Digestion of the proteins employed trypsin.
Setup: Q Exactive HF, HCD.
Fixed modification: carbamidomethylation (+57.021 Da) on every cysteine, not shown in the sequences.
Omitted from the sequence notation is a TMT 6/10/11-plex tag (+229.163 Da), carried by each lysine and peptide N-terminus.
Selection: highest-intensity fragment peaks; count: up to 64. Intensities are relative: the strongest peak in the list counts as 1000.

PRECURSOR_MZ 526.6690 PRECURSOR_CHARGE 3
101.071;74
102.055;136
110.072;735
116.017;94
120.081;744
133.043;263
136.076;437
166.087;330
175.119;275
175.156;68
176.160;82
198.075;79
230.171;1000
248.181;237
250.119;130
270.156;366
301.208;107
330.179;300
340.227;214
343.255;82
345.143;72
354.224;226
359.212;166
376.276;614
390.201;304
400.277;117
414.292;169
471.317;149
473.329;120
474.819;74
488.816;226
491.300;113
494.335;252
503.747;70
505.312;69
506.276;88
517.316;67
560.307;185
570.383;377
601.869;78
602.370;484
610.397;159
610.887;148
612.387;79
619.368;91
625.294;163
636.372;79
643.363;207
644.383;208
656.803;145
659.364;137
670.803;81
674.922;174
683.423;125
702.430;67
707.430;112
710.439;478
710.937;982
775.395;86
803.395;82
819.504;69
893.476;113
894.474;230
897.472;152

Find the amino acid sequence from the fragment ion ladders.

The uncharged mass of the precursor at m/z 526.6690 (3+) is 1576.985 Da.

y ions in order from the C-terminus, measured from water plus a proton (19.018):
y1 376.276: +357.258 = K(+229.16)
y2 505.312: +129.036 = E
y3 602.370: +97.058 = P
Last y ion to MH+: 975.62 = a gap, left open

Starting from a proton (1.007), the b series reads from the N-terminus:
b1 359.212: +358.205 = E with the terminal +229.16
b2 506.276: +147.064 = F
b3 619.368: +113.092 = L/I

Joining the ladders at b 619.368 and y 602.370: 357.26 = K(+229.16)

Matched peptide: EFLKPEK. Calculated mass: 1576.980 Da. These steps cannot tell L from I.

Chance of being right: 0.99
Annotation: imm(E) = 102.055; imm(F) = 120.081; cleaved tag = 230.171; b1 = 359.212; y1 = 376.276; y4-H2O++ = 471.317; b4++ = 488.816; y2 = 505.312; b2 = 506.276; b6++ = 601.869; y3 = 602.370; y6++ = 610.397; b3 = 619.368